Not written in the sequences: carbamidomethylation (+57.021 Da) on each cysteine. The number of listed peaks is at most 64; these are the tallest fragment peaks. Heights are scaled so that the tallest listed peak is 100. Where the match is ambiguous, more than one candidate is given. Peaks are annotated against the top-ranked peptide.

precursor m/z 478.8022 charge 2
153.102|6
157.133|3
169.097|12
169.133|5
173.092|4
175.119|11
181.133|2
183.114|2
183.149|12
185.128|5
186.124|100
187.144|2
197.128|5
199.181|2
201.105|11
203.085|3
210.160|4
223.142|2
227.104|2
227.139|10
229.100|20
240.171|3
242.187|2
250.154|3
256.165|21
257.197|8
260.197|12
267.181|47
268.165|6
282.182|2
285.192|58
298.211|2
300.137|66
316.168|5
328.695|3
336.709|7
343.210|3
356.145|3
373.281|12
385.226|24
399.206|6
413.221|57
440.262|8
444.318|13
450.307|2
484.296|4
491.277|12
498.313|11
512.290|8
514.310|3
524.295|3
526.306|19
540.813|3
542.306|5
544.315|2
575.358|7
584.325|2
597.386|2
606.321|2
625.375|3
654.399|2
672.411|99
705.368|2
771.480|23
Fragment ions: y2 +LK 260.197, y3 +L 373.281, y4 +A 444.318, y5 +M 575.358, y6 +P 672.411, y6++ 336.709, y7 +V 771.480, b2 +GK 186.124, b3 +V 285.192, b6 +PMA 584.325, y2-H2O 242.187, b2-NH3 169.097, b3-H2O 267.181, b3-NH3 268.165, b4-NH3++ 183.114, a3 257.197, internal AL-CO 157.133, internal VP-CO 169.133, internal AL 185.128, internal VP 197.128, internal PM-CO 201.105, internal MA 203.085, internal PM 229.100, internal ALL 298.211, internal PMA 300.137, internal MAL 316.168, internal VPMA 399.206, internal PMAL 413.221, internal PMALL 526.306
Proposed sequence: GKVPMALLK - 0.99
Molecular formula: C44H81N11O10S
Calculated mass: 955.5889 Da
Error: +1.0 ppm
Intensity explained: 76%
Cleavages seen: 6 of 8
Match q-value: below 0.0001
Taxon: Ruegeria pomeroyi

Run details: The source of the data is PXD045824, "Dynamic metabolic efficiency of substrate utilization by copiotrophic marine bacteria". Species in the dataset: Alteromonas macleodii and Ruegeria pomeroyi DSS-3. Sample details: strain: DSS-3; material: cells; medium: glucose + acetate. Enzymatic digestion was performed using trypsin. The instrument was Orbitrap Fusion.